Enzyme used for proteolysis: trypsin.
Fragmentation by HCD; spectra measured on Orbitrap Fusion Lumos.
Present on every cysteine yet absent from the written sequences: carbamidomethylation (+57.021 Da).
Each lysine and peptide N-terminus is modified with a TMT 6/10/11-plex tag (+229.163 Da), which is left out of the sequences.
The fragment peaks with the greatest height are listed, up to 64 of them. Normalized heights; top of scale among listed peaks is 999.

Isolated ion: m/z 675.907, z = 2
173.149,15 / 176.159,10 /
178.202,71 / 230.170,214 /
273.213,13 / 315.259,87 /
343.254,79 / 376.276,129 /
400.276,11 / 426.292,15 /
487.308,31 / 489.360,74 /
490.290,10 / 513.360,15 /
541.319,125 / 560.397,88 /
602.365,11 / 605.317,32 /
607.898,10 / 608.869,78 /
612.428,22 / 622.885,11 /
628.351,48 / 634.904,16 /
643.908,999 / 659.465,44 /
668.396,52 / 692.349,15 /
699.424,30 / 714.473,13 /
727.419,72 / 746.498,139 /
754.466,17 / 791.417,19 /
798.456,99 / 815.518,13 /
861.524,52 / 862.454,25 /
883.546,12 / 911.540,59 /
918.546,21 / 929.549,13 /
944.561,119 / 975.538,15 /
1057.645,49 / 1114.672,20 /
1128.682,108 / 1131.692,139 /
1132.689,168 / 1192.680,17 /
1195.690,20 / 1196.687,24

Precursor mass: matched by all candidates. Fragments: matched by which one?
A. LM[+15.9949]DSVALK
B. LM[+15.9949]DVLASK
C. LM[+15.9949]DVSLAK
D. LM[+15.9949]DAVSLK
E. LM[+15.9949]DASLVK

A, i.e. LM[+15.9949]DSVALK.

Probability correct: 0.99
Explained peaks:
643.91  prec-CH4SO++
230.17  cleaved tag
746.50  y5+
376.28  y1+
541.32  b3-CH4SO+
944.56  y7-CH4SO+
798.46  b6-CH4SO+
560.40  y3+
315.26  a1+
343.25  b1+
489.36  y2+
727.42  b5-CH4SO+
911.54  b7-CH4SO+
861.52  y6+
628.35  b4-CH4SO+
659.47  y4+
605.32  b3+
862.45  b6+
791.42  b5+
426.29  b2-CH4SO+
975.54  b7+
692.35  b4+
490.29  b2+